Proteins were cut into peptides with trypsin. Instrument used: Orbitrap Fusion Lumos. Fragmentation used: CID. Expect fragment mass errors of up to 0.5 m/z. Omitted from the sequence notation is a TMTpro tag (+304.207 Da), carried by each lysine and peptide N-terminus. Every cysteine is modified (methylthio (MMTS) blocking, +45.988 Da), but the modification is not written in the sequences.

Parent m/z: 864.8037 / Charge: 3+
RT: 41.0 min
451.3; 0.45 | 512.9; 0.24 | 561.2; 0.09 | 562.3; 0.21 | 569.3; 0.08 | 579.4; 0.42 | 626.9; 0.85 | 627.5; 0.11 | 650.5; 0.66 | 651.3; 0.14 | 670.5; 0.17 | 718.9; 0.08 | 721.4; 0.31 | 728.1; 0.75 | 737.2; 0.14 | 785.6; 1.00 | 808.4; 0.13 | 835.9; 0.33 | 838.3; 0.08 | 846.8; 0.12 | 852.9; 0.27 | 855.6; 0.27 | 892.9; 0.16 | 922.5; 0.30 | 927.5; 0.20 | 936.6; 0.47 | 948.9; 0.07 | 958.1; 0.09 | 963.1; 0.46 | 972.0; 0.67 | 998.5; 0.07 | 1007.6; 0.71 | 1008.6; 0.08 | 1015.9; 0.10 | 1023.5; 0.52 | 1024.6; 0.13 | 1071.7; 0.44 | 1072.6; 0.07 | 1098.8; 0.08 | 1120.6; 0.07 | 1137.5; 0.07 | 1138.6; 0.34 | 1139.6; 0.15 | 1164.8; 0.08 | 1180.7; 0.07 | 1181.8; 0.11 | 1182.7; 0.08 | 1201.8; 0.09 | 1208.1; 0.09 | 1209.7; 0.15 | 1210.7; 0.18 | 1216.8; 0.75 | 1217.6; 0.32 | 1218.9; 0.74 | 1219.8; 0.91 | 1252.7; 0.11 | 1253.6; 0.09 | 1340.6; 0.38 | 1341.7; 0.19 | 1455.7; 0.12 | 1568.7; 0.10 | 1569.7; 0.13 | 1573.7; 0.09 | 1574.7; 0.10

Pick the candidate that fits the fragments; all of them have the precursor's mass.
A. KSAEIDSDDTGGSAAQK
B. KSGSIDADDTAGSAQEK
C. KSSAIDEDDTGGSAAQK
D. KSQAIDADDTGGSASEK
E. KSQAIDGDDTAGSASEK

Pick A, KSAEIDSDDTGGSAAQK. Matched b and y ions stand at 28 for A, 5 for B, 23 for C, 11 for D and 11 for E.

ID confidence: very high
What each peak is:
451.3 → y1
562.3 → y2-NH3
569.3 → b5++
579.4 → y2
626.9 → b6++
627.5 → y10++
650.5 → y3
651.3 → y3 M+1
670.5 → b7++
718.9 → b8-H2O++
721.4 → y4
728.1 → b8++
785.6 → b9++
808.4 → y5
835.9 → b10++
855.6 → b11-H2O++
892.9 → b12++
922.5 → y7
927.5 → b13-H2O++
936.6 → b13++
963.1 → b14-H2O++
972.0 → b14++
998.5 → b15-H2O++
1007.6 → b15++
1023.5 → y8
1071.7 → b16++
1138.6 → y9
1139.6 → y9 M+1
1252.7 → b6
1340.6 → y11
1341.7 → y11 M+1
1455.7 → y12
1568.7 → y13
1569.7 → b9